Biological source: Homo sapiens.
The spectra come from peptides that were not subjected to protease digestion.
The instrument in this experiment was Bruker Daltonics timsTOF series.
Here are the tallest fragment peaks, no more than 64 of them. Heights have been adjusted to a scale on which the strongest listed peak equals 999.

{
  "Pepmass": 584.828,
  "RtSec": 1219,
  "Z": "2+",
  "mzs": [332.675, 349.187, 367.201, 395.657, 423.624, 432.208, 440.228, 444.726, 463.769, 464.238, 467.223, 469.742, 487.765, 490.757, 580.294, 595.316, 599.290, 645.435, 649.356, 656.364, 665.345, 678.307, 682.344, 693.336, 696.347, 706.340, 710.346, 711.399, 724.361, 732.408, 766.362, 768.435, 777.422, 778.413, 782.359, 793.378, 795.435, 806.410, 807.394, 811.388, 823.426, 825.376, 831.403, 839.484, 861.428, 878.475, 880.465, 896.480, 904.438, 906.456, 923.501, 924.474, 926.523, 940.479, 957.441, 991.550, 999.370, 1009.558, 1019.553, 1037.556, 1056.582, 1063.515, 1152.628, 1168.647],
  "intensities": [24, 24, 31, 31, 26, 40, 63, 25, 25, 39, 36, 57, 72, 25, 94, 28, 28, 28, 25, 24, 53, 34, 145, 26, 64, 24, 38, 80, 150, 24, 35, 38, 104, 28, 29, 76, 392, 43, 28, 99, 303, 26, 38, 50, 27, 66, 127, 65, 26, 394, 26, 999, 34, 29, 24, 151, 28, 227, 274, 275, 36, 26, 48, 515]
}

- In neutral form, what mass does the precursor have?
  1167.641 Da, the result of (m/z minus 1.00728) times 2.

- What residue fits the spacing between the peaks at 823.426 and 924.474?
  The peaks are 101.048 apart, matching threonine (T) with residue mass 101.048.

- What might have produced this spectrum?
  IESKHEVTIL
Probability correct: 98%

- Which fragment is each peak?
  711.399 -> y6, 926.523 -> y8, 463.769 -> y8++, 595.316 -> b5, 724.361 -> b6, 823.426 -> b7, 924.474 -> b8, 1037.556 -> b9, 706.340 -> b6-H2O, 906.456 -> b8-H2O, 1019.553 -> b9-H2O, 795.435 -> a7, 896.480 -> a8, 1009.558 -> a9, 1168.647 -> parent, 467.223 -> internal-HEVT

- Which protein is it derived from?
  Ubiquitin-conjugating enzyme E2 H (UBE2H, P62256), residues 19 to 28.

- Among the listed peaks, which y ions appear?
  y6 and y8.

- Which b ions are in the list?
  b5, b6, b7, b8 and b9.

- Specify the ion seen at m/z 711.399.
  m/z 711.399 is assigned as y6, that is, the last 6 residues (HEVTIL), charge 1+.